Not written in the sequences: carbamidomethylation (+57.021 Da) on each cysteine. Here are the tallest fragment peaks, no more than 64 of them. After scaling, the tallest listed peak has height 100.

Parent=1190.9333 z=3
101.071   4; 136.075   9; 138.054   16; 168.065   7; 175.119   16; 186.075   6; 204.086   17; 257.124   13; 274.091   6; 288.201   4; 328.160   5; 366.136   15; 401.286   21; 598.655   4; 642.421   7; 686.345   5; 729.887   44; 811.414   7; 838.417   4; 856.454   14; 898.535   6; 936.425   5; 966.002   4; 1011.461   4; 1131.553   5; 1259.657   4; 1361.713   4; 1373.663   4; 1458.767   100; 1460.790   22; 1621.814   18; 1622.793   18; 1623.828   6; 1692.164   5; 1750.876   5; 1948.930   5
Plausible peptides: {"AALNSQTAVQFQQYAAQQYPGNYEQQQILIR at M+1": "90%"}
Formula: C158H241N45O50
Bonds covered: 12 of 30
From protein: Golgi resident protein GCP60 (ACBD3, Q9H3P7)
Position in protein: 248-278
Species: Homo sapiens
Measured neutral mass: 3569.778 Da (M+1 peak)
Residues the ladder does not order: A1-T7, A8-V9, Q10-Q12, Q13-A15, A16-Q18, G21-E24, Q27-I28
Marked peaks:
101.071  Q immonium
136.075  Y immonium
175.119  y(1)
257.124  internal QQ
288.201  y(2)
328.160  internal AQQ
401.286  y(3)
642.421  y(5)
686.345  b(7)
729.887  y(12)(2+)
811.414  y(13)(2+)
856.454  b(9)
898.535  y(7)
966.002  y(16)-H2O(2+)
1259.657  b(12)
1361.713  y(11)
1458.767  y(12)
1621.814  b(15)
1948.930  b(18)

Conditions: Sample: Homo sapiens. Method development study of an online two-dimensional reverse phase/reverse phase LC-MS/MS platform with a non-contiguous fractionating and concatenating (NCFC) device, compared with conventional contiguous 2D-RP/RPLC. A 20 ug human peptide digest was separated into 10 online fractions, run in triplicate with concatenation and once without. Fragmentation: HCD.